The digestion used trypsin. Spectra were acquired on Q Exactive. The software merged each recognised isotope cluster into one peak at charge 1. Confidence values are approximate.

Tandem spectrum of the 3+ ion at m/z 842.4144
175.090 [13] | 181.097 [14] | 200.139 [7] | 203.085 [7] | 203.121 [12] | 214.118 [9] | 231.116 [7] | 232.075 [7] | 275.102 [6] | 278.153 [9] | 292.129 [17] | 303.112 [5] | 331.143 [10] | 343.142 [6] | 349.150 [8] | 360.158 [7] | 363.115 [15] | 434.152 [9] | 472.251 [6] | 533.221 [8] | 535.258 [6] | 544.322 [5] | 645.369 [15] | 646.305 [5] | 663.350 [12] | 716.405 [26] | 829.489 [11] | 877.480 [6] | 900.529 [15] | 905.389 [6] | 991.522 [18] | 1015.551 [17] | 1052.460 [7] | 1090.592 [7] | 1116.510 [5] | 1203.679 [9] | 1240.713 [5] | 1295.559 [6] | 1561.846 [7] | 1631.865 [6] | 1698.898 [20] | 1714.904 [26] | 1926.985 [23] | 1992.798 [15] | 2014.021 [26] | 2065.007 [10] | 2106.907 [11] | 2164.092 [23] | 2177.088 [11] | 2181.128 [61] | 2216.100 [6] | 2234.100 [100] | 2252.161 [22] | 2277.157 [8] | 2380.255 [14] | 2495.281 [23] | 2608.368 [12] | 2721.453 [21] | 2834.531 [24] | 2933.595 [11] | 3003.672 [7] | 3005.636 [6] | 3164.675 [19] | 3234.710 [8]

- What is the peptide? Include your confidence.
  - YQGYSPDSRDDLIDALATLQQR, very high, 99%

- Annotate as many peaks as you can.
  b2-NH3 = 275.102, b2 = 292.129, b3-H2O = 331.143, b3 = 349.150, y4 = 544.322, y5 = 645.369, y6 = 716.405, y7 = 829.489, y8 = 900.529, y9 = 1015.551, y15 = 1714.904, y17 = 1926.985, y18 = 2014.021, y19 = 2177.088, y20-H2O = 2216.100, y20 = 2234.100

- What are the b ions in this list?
  b2 and b3.

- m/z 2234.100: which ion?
  Peak at m/z 2234.100, assigned y20: the last 20 residues (GYSPDSRDDLIDALATLQQR), charge 1+.

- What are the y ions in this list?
  y4, y5, y6, y7, y8, y9, y15, y17, y18, y19 and y20.

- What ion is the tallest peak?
  The peak at m/z 2234.100 is assigned to y20, which represents the last 20 residues (GYSPDSRDDLIDALATLQQR), charge 1+.